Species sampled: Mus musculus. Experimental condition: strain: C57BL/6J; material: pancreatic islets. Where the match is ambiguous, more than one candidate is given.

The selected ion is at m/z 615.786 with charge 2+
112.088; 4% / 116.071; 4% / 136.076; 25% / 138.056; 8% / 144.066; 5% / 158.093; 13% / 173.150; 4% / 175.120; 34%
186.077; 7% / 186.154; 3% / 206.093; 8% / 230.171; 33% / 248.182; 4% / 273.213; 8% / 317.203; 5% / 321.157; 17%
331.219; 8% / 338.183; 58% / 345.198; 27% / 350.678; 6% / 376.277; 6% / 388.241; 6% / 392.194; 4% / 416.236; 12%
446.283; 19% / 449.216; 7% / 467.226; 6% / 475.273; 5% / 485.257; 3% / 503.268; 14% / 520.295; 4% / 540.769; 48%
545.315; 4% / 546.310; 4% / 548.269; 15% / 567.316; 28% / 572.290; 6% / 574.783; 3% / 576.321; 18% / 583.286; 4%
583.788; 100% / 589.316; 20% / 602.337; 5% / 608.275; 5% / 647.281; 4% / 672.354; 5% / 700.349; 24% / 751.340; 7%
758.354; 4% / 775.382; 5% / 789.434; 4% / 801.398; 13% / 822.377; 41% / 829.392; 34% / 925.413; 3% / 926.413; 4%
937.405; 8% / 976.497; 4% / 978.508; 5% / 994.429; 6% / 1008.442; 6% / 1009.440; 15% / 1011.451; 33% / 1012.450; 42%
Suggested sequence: [TMT6plex]-N[Deamidated]ASNM[Oxidation]EYR
How sure: 0.99
Not ruled out: none
Monoisotopic mass: 1229.5549 Da
Explained intensity: 53%
Bonds covered: 6 of 7
Protein: Neuroplastin (Nptn, P97300)
Location: 196-203
Measured neutral mass: 1229.557 Da
Stretches of unproven order: N4-M5
Marked peaks: 175.120 y1, 338.183 y2, 467.226 y3, 345.198 b1, 416.236 b2, 503.268 b3, 158.093 y1-NH3, 321.157 y2-NH3, 449.216 y3-H2O, 751.340 y6-CH4SO, 822.377 y7-CH4SO, 485.257 b3-H2O, 700.349 b5-CH4SO, 829.392 b6-CH4SO, 317.203 a1, 388.241 a2, 475.273 a3, 583.788 parent-CH4SO++, 112.088 Imm-R-NH3, 136.076 Imm-Y, 230.171 tag ion